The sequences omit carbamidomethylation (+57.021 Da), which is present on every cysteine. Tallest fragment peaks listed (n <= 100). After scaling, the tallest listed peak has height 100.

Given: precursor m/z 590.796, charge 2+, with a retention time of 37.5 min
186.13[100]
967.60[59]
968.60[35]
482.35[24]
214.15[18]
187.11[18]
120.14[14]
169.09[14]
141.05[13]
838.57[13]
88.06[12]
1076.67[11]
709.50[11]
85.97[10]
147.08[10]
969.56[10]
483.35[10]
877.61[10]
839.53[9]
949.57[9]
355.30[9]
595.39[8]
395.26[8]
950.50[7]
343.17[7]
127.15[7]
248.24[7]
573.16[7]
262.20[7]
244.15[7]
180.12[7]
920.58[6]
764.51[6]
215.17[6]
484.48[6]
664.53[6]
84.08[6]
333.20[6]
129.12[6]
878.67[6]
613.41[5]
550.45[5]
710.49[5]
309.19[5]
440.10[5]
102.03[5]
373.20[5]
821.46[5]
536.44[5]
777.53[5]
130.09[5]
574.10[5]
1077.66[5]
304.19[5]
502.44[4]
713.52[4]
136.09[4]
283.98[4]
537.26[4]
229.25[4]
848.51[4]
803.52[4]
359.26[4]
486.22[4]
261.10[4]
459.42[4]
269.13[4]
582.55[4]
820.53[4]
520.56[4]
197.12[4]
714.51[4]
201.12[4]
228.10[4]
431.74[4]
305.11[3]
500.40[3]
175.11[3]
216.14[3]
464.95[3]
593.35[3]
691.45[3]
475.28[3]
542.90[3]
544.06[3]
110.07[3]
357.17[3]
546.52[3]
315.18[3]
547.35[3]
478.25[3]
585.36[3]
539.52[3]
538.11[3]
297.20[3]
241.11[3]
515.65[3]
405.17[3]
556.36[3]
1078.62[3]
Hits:
1. NVEENISFTK [0.99]
PTMs: none | Formula: C51H81N13O19 | Share of listed intensity explained: 49% | Bonds covered: 8 of 9 | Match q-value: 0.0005 | Taxon: Toxoplasma gondii | Measured neutral mass: 1179.577 Da | Order taken from the database: N1-V2
Explained peaks:
147.08	y1
248.24	y2
395.26	y3
482.35	y4
595.39	y5
709.50	y6
355.30	y6^2
838.57	y7
967.60	y8
214.15	b2
343.17	b3
129.12	y1-H2O
691.45	y6-H2O
820.53	y7-H2O
821.46	y7-NH3
949.57	y8-H2O
197.12	b2-NH3
186.13	a2
315.18	a3
85.97	imm(L/I)
120.14	imm(F)
483.35	y4 M+1
710.49	y6 M+1
968.60	y8 M+1

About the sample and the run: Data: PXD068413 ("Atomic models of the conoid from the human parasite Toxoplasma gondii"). Species: Toxoplasma gondii. Protease for the digest: trypsin. MS instrument: Orbitrap Eclipse. Low-resolution MS/MS; allow 0.5 m/z on fragment masses.